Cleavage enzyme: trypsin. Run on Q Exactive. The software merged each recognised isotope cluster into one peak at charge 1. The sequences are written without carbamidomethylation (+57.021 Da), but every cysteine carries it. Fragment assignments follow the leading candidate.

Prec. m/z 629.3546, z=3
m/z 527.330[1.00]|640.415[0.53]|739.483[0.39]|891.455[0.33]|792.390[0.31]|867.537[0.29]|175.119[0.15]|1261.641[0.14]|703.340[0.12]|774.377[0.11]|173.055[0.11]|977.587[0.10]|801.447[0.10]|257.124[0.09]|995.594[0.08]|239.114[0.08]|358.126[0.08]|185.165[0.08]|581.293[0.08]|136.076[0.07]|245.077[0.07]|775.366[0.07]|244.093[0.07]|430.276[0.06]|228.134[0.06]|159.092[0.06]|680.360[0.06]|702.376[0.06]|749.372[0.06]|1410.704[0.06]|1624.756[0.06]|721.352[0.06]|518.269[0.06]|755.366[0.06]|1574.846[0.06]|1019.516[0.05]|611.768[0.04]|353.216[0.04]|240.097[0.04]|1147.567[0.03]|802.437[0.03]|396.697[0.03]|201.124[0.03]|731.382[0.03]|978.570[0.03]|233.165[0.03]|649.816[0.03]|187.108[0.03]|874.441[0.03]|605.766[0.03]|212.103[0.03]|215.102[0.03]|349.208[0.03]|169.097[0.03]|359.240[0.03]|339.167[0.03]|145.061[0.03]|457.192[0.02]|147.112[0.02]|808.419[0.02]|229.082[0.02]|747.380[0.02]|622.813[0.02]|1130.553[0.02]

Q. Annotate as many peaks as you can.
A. 169.097: PA internal, 175.119: y1, 187.108: DV-CO internal, 201.124: VT internal, 212.103: b2, 215.102: DV internal, 228.134: VQ internal, 257.124: QQ internal, 353.216: PAIA internal, 359.240: y3, 430.276: y4, 527.330: y5, 581.293: PPDVTA internal, 640.415: y6, 703.340: b7-H2O, 721.352: b7, 739.483: y7, 774.377: b8-H2O, 775.366: b8-NH3, 792.390: b8, 867.537: y8, 874.441: b9-NH3, 891.455: b9, 978.570: y9-NH3, 995.594: y9, 1019.516: b10, 1130.553: b11-NH3, 1147.567: b11

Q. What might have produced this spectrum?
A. NPPPDVTAVQQVLPAIAR [99%]

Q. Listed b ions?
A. b2, b7, b8, b9, b10 and b11.

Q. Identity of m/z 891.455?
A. It is b9 at m/z 891.455: the first 9 residues (NPPPDVTAV), charge 1+.

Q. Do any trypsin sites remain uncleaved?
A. No, none.